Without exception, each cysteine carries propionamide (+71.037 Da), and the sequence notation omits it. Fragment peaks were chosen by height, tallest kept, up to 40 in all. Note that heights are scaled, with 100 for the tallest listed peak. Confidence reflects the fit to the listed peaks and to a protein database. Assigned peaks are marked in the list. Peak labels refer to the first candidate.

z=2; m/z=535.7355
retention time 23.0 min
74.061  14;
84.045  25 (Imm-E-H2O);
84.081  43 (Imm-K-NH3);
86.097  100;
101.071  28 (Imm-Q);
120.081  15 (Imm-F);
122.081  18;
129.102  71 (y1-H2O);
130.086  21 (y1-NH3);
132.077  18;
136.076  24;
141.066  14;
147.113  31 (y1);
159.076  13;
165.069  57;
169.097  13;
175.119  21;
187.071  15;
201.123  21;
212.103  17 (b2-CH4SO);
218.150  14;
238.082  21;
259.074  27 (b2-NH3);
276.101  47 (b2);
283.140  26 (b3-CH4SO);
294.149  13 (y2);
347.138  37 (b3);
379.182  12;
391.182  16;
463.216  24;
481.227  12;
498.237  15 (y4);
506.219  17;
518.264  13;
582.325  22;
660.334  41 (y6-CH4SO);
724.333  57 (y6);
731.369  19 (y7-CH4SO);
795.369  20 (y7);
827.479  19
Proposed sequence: M(+15.99)QAPEGFM(+15.99)K
Confidence in the match: firm, 99%
Modifications: oxidation on M1 and oxidation on M8; Formula: C45H71N11O15S2; Calculated mass: 1069.4573 Da; Precursor mass error: -0.8 ppm; Share of listed intensity explained: 53%; Backbone bonds with an ion: 5 of 8; Measured neutral mass: 1069.456 Da

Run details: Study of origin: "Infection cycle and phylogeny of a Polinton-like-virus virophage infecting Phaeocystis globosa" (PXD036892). Digestion was done with trypsin. These are HCD spectra.